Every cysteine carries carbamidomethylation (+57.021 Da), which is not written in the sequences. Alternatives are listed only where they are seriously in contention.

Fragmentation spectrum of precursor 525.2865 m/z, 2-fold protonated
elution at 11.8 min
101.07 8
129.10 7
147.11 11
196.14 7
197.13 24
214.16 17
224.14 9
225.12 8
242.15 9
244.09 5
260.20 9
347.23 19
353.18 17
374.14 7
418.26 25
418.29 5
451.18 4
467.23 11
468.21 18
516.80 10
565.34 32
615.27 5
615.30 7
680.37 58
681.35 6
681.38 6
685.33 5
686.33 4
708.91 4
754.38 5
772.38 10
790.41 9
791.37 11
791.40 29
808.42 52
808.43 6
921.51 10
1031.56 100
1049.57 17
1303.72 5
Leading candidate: QLQDFASLK, confident
Mods: none; Theoretical neutral mass: 1048.5553 Da; Explained intensity: 64%; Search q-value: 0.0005; Measured neutral mass: 1048.558 Da
Fragment ions:
101.07 8 "a_1+"
129.10 7 "y_1-H2O+"
147.11 11 "y_1+"
196.14 7 "?"
197.13 24 "?"
214.16 17 "a_2+"
224.14 9 "b_2-H2O+"
225.12 8 "b_2-NH3+"
242.15 9 "b_2+"
244.09 5 "int(QD)"
260.20 9 "y_2+"
347.23 19 "y_3+"
353.18 17 "b_3-NH3+"
374.14 7 "?"
418.26 25 "y_4+"
418.29 5 "?"
451.18 4 "?"
467.23 11 "b_4-H2O+"
468.21 18 "b_4-NH3+"
516.80 10 "?"
565.34 32 "y_5+"
615.27 5 "b_5-NH3+"
615.30 7 "?"
680.37 58 "y_6+"
681.35 6 "?"
681.38 6 "?"
685.33 5 "b_6-H2O+"
686.33 4 "?"
708.91 4 "?"
754.38 5 "?"
772.38 10 "?"
790.41 9 "y_7-H2O+"
791.37 11 "?"
791.40 29 "y_7-NH3+"
808.42 52 "y_7+"
808.43 6 "?"
921.51 10 "y_8+"
1031.56 100 "?"
1049.57 17 "prec+"
1303.72 5 "?"

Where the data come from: organism=Strongyloides stercoralis. Experimental condition: material: infective third-stage larvae (iL3); time: 3 days agar plate culture; extract: RapiGest SF in TEAB lysate, tryptic digest. Peptides were generated by digestion with trypsin. The data come from TripleTOF 5600.